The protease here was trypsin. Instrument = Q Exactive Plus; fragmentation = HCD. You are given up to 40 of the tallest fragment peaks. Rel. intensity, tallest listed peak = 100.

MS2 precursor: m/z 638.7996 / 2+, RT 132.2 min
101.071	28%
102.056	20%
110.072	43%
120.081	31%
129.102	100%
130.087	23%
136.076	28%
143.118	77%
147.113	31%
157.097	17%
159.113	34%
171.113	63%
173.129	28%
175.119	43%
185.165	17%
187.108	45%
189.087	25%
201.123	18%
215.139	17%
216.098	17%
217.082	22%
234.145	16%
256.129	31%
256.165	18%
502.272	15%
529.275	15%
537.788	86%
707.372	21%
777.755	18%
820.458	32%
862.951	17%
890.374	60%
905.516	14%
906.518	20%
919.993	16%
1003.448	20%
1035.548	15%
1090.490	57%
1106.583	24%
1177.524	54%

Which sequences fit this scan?
1. VSSLC[Nethylmaleimide]C[Nethylmaleimide]SLSK (99%)

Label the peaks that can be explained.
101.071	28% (unassigned)
102.056	20% (unassigned)
110.072	43% (unassigned)
120.081	31% (unassigned)
129.102	100% (y1-H2O)
130.087	23% (y1-NH3)
136.076	28% (unassigned)
143.118	77% (unassigned)
147.113	31% (y1)
157.097	17% (unassigned)
159.113	34% (a2)
171.113	63% (unassigned)
173.129	28% (unassigned)
175.119	43% (unassigned)
185.165	17% (unassigned)
187.108	45% (b2)
189.087	25% (unassigned)
201.123	18% (unassigned)
215.139	17% (unassigned)
216.098	17% (unassigned)
217.082	22% (unassigned)
234.145	16% (y2)
256.129	31% (b3-H2O)
256.165	18% (unassigned)
502.272	15% (unassigned)
529.275	15% (unassigned)
537.788	86% (unassigned)
707.372	21% (unassigned)
777.755	18% (unassigned)
820.458	32% (unassigned)
862.951	17% (unassigned)
890.374	60% (y6)
905.516	14% (unassigned)
906.518	20% (unassigned)
919.993	16% (unassigned)
1003.448	20% (unassigned)
1035.548	15% (unassigned)
1090.490	57% (y8)
1106.583	24% (unassigned)
1177.524	54% (y9)
Further peaks fit a co-eluting peptide: AVASQLDANFLK, charge 2, m/z 638.85; its peaks: b2 171.113, y6 707.372, y7 820.458, y9 1035.548, y10 1106.583